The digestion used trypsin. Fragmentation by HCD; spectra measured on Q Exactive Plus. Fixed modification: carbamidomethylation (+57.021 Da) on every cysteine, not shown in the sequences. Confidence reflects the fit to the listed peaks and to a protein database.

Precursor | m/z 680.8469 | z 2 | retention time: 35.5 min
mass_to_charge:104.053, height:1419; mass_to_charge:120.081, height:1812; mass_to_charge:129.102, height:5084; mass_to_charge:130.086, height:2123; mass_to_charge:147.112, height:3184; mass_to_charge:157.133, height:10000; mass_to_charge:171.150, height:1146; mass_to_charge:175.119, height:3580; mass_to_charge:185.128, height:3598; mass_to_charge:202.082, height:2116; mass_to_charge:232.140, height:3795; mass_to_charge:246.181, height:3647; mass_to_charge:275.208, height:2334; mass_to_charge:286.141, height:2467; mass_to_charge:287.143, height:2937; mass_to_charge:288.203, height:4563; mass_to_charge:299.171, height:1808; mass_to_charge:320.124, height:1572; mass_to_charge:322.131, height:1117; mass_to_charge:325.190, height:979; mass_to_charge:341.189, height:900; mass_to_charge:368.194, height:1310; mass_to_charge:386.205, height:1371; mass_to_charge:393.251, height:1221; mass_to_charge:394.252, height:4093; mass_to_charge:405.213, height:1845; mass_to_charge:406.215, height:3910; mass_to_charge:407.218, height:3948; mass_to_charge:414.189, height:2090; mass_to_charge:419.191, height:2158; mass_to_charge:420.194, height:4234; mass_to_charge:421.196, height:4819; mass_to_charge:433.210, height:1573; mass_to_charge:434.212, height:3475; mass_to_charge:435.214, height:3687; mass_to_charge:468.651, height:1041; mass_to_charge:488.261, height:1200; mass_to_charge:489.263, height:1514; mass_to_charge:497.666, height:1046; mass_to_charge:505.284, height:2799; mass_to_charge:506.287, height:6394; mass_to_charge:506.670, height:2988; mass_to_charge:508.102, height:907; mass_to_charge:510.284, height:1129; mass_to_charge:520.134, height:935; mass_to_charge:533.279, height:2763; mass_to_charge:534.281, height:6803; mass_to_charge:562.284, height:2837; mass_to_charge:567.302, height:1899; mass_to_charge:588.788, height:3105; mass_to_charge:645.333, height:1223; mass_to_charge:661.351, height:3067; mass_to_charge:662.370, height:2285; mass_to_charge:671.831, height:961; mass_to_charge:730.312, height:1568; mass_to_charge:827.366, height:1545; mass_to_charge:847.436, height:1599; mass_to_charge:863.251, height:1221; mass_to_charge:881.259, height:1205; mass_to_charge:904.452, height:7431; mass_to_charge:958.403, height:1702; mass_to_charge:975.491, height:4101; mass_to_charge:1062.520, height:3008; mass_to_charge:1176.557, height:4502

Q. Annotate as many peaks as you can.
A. 147.112 (y1), 275.208 (y2), 562.284 (y5), 661.351 (y6), 847.436 (y7), 904.452 (y8), 975.491 (y9), 1062.520 (y10), 1176.557 (y11), 588.788 (y11^2+), 645.333 (y12^2+), 185.128 (b2), 299.171 (b3), 386.205 (b4), 129.102 (y1-H2O), 130.086 (y1-NH3), 368.194 (b4-H2O), 157.133 (a2)

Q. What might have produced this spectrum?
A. AINSAGWVGDDKK
Reliability: very strong

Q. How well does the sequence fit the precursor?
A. Expected m/z 680.8464; deviation +0.7 ppm.

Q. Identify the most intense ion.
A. m/z 157.133 is assigned as a2, that is, the first 2 residues (AI), charge 1+, minus CO.